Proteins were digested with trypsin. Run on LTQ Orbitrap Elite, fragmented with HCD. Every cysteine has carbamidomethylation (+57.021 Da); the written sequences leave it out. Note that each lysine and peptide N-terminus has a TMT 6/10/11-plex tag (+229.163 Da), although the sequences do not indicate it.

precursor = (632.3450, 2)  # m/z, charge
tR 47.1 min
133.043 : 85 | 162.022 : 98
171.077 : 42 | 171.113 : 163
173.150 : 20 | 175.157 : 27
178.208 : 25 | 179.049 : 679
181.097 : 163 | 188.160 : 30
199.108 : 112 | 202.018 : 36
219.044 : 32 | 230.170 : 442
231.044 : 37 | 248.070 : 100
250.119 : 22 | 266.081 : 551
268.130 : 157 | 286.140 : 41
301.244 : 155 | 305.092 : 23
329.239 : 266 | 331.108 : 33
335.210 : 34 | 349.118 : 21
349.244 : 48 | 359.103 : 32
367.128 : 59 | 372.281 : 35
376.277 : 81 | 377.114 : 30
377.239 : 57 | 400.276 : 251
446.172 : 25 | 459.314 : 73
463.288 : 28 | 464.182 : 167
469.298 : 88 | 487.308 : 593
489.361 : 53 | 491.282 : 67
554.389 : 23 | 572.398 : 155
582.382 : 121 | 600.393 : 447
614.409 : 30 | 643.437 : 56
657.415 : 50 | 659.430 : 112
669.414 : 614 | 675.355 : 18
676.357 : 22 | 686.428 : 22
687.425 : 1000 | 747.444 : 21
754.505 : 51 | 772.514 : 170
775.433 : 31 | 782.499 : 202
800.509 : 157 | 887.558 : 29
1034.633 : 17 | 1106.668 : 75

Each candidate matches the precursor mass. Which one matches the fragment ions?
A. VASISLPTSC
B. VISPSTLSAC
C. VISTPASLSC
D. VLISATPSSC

Choice A, VASISLPTSC.

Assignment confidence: secure
What each peak is: 179.049 -> y1+; 266.081 -> y2+; 367.128 -> y3+; 464.182 -> y4+; 329.239 -> b1+; 400.276 -> b2+; 487.308 -> b3+; 600.393 -> b4+; 687.425 -> b5+; 800.509 -> b6+; 248.070 -> y2-H2O+; 349.118 -> y3-H2O+; 446.172 -> y4-H2O+; 469.298 -> b3-H2O+; 582.382 -> b4-H2O+; 669.414 -> b5-H2O+; 782.499 -> b6-H2O+; 301.244 -> a1+; 372.281 -> a2+; 459.314 -> a3+; 572.398 -> a4+; 659.430 -> a5+; 772.514 -> a6+; 171.113 -> internal-PT-CO; 181.097 -> internal-PT-H2O; 199.108 -> internal-PT; 268.130 -> internal-PTS-H2O; 286.140 -> internal-PTS; 133.043 -> imm. C(cam); 230.170 -> whole tag